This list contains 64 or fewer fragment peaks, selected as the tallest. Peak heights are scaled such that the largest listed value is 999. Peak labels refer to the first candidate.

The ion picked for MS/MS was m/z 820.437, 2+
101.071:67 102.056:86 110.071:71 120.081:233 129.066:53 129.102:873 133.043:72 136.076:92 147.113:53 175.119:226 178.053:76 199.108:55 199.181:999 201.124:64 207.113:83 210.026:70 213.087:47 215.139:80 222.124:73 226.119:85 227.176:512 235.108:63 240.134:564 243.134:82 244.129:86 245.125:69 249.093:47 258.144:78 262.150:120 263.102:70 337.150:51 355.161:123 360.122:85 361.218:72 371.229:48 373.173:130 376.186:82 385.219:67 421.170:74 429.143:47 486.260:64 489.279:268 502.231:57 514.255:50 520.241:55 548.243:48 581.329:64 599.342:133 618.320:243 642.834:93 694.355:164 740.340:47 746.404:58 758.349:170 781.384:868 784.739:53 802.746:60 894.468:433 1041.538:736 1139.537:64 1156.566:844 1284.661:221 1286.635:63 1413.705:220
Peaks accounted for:
y1 +R 175.119
y2 +S 262.150
y3 +V 361.218
y4 +Q 489.279
y5 +E 618.320
y6 +Y 781.384
y7 +I 894.468
y8 +F 1041.538
y9 +D 1156.566
y10 +K 1284.661
y10++ 642.834
y11 +E 1413.705
b2 +LL 227.176
b5 +EKD 599.342
b6 +F 746.404
y2-NH3 245.125
y9-NH3 1139.537
b5-H2O 581.329
a2 199.181
internal LE-CO 215.139
internal DF-CO 235.108
internal EK-H2O 240.134
internal LE 243.134
internal KD 244.129
internal EK 258.144
internal DF 263.102
internal EKD-H2O 355.161
internal LEK 371.229
internal EKD 373.173
internal DFI 376.186
internal YEQ 421.170
internal LEKD 486.260
internal EKDF 520.241
immonium Q 101.071
immonium E 102.056
immonium F 120.081
immonium Y 136.076
Rank 1: LLEKDFIYEQVSR
Probability correct: 0.99
Elemental formula: C75H118N18O23 | Calculated monoisotopic mass: 1638.8617 Da | Bonds covered: 11 of 12 | From protein: Coiled-coil domain-containing protein 146 (CCDC146, Q8IYE0) | Residues: 771-783 | Measured neutral mass: 1638.859 Da | Order not fixed by the main ion series: none

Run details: The sample analysed here came from Homo sapiens. Recorded for this sample: material: ejaculated spermatozoa. The proteins were cleaved with trypsin. Ions fragmented via HCD.